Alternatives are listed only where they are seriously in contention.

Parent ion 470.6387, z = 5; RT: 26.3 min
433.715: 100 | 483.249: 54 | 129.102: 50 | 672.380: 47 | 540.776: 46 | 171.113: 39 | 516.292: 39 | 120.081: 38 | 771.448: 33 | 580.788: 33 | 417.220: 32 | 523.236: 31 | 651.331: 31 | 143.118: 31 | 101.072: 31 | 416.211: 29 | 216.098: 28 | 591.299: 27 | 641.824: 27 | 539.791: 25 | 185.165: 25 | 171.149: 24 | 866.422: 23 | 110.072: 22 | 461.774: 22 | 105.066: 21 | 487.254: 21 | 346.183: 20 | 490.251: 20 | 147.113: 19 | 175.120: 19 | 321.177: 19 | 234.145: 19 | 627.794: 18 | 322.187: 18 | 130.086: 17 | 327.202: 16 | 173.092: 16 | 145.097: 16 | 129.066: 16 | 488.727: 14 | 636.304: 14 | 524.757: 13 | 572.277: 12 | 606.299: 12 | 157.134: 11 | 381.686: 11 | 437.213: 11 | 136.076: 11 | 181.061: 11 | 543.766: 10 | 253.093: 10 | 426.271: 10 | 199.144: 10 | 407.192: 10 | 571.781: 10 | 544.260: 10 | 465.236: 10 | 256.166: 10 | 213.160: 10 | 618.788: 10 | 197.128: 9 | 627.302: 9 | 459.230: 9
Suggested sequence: ALHDTGKFTDGQLVSQKSDSSK - 99%
PTMs: none
Formula: C99H161N29O37
Species: Homo sapiens
Measured neutral mass: 2348.157 Da
Residues the ladder does not order: A1-H3, T5-D10, S15-Q16, S18-D19
Fragment ions:
101.072 → immonium Q
110.072 → immonium H
120.081 → immonium F
129.102 → y1-H2O
130.086 → y1-NH3
147.113 → y1
157.134 → a2
234.145 → y2
321.177 → y3
322.187 → b3
381.686 → y7-NH3²⁺
433.715 → y8²⁺
437.213 → b4
483.249 → y9²⁺
523.236 → y5
539.791 → y10²⁺
543.766 → b10²⁺
572.277 → b11²⁺
627.302 → b12-H2O²⁺
627.794 → b12-NH3²⁺
636.304 → b12²⁺
651.331 → y6
866.422 → y8

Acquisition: Species sampled: Homo sapiens. Sample conditions: strain: HEK293T; medium: DMEM with 10% fetal calf serum and 2 mM glutamine; method: Q Exactive, HCD, label-free. The peptides come from proteins digested with trypsin. The fragments were produced by HCD.